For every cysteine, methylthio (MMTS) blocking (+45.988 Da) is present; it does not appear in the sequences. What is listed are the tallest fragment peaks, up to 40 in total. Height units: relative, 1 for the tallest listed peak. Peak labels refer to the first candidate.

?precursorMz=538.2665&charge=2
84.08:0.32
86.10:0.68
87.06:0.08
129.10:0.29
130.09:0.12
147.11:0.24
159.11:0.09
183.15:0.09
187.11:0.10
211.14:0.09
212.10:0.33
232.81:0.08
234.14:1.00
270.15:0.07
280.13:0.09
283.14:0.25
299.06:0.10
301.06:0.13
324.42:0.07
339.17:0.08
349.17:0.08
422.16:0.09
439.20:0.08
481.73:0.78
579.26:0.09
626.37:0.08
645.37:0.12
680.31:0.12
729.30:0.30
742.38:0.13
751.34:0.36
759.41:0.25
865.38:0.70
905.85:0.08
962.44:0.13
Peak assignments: [(147.11, "y1 +K"), (234.14, "y2 +S"), (349.17, "y3 +N[Deamidated]"), (579.26, "y5 +TE"), (680.31, "y6 +T"), (751.34, "y7 +A"), (865.38, "y8 +N"), (962.44, "y9 +P"), (481.73, "y9++"), (211.14, "b2 +IP"), (129.10, "y1-H2O"), (130.09, "y1-NH3"), (183.15, "a2"), (212.10, "internal PN"), (283.14, "internal PNA"), (84.08, "imm. K-NH3"), (86.10, "imm. L/I"), (87.06, "imm. N")]
Potential peptides:
1) IPNATTEN[Deamidated]SK: almost certain, 99%
PTMs: deamidation on N8
Molecular formula: C44H74N12O19
Mass error: -0.8 ppm
Bond coverage: 8 of 9
From protein: Protein ECM21 (ECM21, P38167)
Location: 1053-1062
Organism: Saccharomyces cerevisiae
Order not fixed by the main ion series: T6-E7

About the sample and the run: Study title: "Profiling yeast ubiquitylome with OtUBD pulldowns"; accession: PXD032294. The origin of the sample is Saccharomyces cerevisiae. Recorded for this sample: material: whole cell lysate, affinity pulldown eluate; medium: YPD; time: mid-exponential phase. Protein digestion was performed with trypsin. Source instrument: Q Exactive.